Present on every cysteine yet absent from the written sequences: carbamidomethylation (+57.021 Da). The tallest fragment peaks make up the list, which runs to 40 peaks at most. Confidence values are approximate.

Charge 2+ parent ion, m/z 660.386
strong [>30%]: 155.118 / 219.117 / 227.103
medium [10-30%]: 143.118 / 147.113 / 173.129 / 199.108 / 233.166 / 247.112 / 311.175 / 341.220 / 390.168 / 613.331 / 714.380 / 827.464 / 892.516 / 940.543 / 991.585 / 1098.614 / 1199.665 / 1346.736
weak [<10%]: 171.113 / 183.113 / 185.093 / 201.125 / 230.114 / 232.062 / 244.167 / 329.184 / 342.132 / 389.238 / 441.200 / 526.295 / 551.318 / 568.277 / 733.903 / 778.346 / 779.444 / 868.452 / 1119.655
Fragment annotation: 147.113 -> y1 +K, 389.238 -> y3 +IE, 779.444 -> y6 +NYL, 892.516 -> y7 +L, 991.585 -> y8 +V, 1119.655 -> y9 +Q, 201.125 -> b2 +VT, 329.184 -> b3 +Q, 551.318 -> y9-H2O++, 183.113 -> b2-H2O, 311.175 -> b3-H2O, 173.129 -> a2, 341.220 -> int(QVL)
Potential peptides: {"VTQVLNYLIEK": 0.99}
Chemical formula: C61H102N14O18
Theoretical neutral mass: 1318.7497 Da
Backbone bonds with an ion: 6 of 10
Order not fixed by the main ion series: V1-T2, N6-L8, I9-E10

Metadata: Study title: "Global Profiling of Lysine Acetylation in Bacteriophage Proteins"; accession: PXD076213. The digesting enzyme was trypsin. The peptide ions were fragmented by HCD; the mass spectrometer was Q Exactive HF.